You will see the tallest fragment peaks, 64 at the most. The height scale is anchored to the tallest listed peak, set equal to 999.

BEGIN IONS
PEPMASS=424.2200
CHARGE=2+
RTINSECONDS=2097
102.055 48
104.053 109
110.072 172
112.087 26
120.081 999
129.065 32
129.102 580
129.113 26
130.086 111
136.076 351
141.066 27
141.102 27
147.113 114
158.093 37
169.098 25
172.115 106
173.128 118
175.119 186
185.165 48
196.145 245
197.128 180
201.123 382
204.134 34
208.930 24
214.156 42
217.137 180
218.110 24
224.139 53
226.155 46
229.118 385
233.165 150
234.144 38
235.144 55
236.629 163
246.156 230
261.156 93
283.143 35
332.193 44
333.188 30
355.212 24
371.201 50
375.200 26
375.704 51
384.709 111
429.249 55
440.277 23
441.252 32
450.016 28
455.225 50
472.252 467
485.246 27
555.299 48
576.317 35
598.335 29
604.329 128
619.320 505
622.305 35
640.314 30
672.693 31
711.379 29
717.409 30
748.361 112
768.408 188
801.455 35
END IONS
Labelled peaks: 175.119 = y1 +R; 246.156 = y2 +A; 375.200 = y3 +E; 472.252 = y4 +P; 236.629 = y4^2; 619.320 = y5 +F; 748.361 = y6 +E; 229.118 = b2 +VE; 158.093 = y1-NH3; 455.225 = b4-H2O; 201.123 = a2; 102.055 = imm(E); 112.087 = imm(R-NH3); 120.081 = imm(F); 129.113 = imm(R)
Proposed peptides: {"VEFPEAR": "confident, 99%"}
Elemental formula: C38H58N10O12; Monoisotopic mass: 846.4236 Da; Matched intensity: 47%; Backbone bonds with an ion: 6 of 6; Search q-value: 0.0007

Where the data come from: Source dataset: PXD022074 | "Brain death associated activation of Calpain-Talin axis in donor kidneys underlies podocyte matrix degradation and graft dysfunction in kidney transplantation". The biological source of the sample is Homo sapiens. The sample: run type: fraction series; material: kidney cortex biopsy, pooled; fraction: gel slice 17. Proteolysis was carried out with trypsin. Data were collected on Q Exactive HF.